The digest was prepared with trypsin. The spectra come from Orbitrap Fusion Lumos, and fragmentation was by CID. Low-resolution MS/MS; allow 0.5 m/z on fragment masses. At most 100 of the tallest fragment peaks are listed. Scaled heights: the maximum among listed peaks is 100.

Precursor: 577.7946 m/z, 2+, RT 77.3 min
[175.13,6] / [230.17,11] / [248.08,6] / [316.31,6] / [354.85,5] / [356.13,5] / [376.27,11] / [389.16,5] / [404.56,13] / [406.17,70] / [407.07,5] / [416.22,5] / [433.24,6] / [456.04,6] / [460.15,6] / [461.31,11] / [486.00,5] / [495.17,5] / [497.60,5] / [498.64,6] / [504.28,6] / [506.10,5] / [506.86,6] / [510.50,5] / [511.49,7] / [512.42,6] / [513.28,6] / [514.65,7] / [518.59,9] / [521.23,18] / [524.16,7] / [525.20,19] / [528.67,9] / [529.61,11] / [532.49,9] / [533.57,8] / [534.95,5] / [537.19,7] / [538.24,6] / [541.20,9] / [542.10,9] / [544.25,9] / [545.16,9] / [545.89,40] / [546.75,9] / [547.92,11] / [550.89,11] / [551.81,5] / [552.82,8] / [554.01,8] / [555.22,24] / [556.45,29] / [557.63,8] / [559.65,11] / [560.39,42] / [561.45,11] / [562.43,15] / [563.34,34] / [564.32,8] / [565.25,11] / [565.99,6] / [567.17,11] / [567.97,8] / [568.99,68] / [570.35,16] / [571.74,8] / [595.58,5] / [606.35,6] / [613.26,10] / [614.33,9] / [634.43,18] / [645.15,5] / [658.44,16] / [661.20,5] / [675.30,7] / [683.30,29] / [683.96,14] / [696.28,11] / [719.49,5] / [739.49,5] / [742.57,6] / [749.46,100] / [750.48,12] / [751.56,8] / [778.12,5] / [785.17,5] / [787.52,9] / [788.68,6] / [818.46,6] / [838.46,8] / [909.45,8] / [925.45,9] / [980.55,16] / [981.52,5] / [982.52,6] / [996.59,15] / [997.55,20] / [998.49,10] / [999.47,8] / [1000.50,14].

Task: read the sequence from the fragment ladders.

Precursor neutral mass is 1153.575 Da (m/z 577.7946, charge state 2+).

y series, read from the C-terminus, starting from water plus a proton (19.018):
y1 175.13: +156.11 = R
y3 406.17: +231.04 = a gap (could be A + C(+57.02), in either order)
y4 521.23: +115.06 = D
y? 838.46: +317.23 = a gap (could be M + W, in either order)
Mass difference, last y ion to MH+: 316.12 = S with the terminal +229.16

b series read N-terminus first; origin at a proton (1.007):
b? 749.46: +748.45 = an unread stretch
b? 909.45: +159.99 = C(+57.02)
b? 980.55: +71.10 = A
Interval from the last b ion to the full peptide (MH+ less H2O): 156.02 = R

That gives (tmt)-S<gap 317.23>DC(cam)AR; these steps do not settle the rest.

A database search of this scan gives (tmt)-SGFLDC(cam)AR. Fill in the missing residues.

The gap of 317.23 is GFL, calculated 317.174.
Peptide mass: 1153.575 Da (calculated).

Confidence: 95%
Labelled peaks: 749.46 b_5 | 406.17 y_3 | 568.99 precursor-H2O 2+ | 634.43 b_4 or y_5 | 521.23 y_4 | 980.55 b_7 | 750.48 b_5 M+1 | 909.45 b_6 | 838.46 y_7 | 175.13 y_1 | 389.16 y_3-NH3 | 981.52 b_7 M+1 | 407.07 y_3 M+1